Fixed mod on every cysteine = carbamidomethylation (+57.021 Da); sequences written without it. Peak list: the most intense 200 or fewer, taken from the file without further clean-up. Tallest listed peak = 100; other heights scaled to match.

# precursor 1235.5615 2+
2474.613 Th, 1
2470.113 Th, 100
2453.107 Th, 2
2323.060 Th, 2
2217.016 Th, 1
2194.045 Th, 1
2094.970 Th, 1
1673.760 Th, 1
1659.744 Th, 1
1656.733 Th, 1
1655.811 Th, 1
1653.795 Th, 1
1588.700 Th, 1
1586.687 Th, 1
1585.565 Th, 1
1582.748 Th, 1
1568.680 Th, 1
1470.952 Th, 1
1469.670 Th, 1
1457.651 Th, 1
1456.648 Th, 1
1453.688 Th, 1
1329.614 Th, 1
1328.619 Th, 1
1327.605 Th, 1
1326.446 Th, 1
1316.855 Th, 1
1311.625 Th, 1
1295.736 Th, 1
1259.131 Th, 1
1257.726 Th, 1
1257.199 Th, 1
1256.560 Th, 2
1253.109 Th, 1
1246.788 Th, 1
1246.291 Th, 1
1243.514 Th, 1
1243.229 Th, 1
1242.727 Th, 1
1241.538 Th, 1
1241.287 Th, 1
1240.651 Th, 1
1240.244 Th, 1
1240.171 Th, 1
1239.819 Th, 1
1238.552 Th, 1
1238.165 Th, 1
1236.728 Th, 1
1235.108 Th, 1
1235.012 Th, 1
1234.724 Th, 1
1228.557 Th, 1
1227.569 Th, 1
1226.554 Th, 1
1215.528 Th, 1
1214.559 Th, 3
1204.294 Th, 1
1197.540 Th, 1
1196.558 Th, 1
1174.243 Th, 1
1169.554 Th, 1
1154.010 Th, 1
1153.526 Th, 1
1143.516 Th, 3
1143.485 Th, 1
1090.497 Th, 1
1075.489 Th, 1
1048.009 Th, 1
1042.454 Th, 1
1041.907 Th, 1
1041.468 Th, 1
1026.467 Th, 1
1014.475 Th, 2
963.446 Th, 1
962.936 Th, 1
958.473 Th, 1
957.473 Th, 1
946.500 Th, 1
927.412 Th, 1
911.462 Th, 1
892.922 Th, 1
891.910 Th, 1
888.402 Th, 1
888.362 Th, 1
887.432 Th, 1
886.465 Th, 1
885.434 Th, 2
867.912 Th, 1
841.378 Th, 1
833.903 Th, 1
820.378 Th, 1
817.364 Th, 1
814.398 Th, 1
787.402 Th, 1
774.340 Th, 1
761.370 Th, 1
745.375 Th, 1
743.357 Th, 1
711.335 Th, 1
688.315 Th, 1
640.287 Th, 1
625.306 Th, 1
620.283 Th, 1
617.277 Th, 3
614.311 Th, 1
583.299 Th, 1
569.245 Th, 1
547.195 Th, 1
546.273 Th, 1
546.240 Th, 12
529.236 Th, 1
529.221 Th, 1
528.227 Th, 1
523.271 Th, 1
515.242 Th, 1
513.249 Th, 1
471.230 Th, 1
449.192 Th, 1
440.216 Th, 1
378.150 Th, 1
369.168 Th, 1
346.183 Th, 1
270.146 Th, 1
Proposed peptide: GAEKEVEAAEEAPAAEAEAAPATEE, probability 0.90
Modifications: none | Elemental formula: C102H160N26O45 | Intensity explained: 89% | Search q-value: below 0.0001 | Protein: Small ribosomal subunit protein uS2 (rpsB, A5FJG9)
Fragment assignments: 270.146: internal-PAT, 378.150: y(3), 440.216: internal-PAAEA, 449.192: y(4), 515.242: b(5), 528.227: y(5)-H2O, 529.236: y(5)-H2O M+1, 546.240: y(5), 614.311: b(6), 617.277: y(6), 688.315: y(7), 743.357: b(7), 814.398: b(8), 817.364: y(8), 885.434: b(9), 888.402: y(9), 891.910: b(18)^2, 927.412: b(19)^2, 962.936: b(20)^2, 963.446: b(20)^2 M+1, 1014.475: b(10), 1143.516: b(11), 1153.526: b(24)-NH3^2, 1196.558: b(12)-H2O, 1197.540: b(12)-NH3, 1214.559: b(12), 1226.554: precursor-H2O^2, 1238.552: y(13)-H2O, 1256.560: y(13), 1311.625: b(13), 1327.605: y(14), 1328.619: y(14) M+1, 1329.614: y(14) M+2, 1453.688: b(15), 1456.648: y(15), 1457.651: y(15) M+1, 1582.748: b(16), 1656.733: y(17), 2194.045: b(23), 2323.060: b(24), 2470.113: precursor

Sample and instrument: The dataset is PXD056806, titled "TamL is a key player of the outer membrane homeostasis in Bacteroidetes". The biological material was derived from Flavobacterium johnsoniae. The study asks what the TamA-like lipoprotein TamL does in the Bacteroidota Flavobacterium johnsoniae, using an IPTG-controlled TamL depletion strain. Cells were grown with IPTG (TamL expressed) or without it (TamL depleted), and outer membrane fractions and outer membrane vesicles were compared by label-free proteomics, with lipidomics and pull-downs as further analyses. Recorded for this sample: medium: CYE medium. Protease for the digest: trypsin. The instrument in this experiment was timsTOF Pro.